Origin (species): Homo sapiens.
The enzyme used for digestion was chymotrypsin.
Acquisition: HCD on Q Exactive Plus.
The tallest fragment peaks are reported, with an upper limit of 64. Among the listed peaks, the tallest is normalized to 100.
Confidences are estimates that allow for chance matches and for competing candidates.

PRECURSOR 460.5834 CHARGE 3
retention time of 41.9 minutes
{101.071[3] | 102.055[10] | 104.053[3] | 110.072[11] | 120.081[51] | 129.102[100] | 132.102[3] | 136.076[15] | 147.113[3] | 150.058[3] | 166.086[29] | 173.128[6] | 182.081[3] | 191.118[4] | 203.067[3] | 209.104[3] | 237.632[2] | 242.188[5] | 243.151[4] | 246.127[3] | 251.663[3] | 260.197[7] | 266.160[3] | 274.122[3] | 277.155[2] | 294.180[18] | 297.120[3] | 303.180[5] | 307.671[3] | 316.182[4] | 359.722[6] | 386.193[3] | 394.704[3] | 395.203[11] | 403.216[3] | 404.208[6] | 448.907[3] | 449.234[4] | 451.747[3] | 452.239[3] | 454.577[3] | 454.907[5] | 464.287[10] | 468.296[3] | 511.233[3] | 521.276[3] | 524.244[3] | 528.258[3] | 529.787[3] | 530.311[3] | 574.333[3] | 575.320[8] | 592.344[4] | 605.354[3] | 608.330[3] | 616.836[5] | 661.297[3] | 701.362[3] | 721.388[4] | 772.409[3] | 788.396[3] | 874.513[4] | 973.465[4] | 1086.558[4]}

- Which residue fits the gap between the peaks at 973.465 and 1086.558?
  The peaks are 113.093 apart, matching leucine or isoleucine (L/I) with residue mass 113.084.

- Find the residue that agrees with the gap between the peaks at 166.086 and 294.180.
  The residue mass of lysine (K) is 128.095, which matches the gap of 128.094.

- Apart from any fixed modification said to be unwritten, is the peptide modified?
  Yes. What should be reported: carbamidomethylation on C3.

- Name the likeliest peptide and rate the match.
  {"KKC(cam)LEEQGLKF": "99%"}

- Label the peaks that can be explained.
  166.086 is y1; 294.180 is y2; 464.287 is y4; 592.344 is y5; 721.388 is y6; 129.102 is b2^2+; 530.311 is b4; 788.396 is b6; 394.704 is b6^2+; 973.465 is b8; 1086.558 is b9; 277.155 is y2-NH3; 575.320 is y5-NH3; 386.193 is b6-NH3^2+; 454.577 is precursor-H2O^3+; 454.907 is precursor-NH3^3+; 242.188 is internal LK; 246.127 is internal C(cam)L-CO; 274.122 is internal C(cam)L; 101.071 is imm. Q; 102.055 is imm. E; 120.081 is imm. F

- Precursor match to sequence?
  Theoretical m/z = 460.5832, thus error = +0.4 ppm.

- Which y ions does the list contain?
  y1, y2, y4, y5 and y6.

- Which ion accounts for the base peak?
  The annotation at m/z 129.102 is b2^2+, which stands for the first 2 residues (KK), charge 2+.

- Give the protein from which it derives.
  CTP synthase 1 (CTPS1, P17812), residues 489 to 499.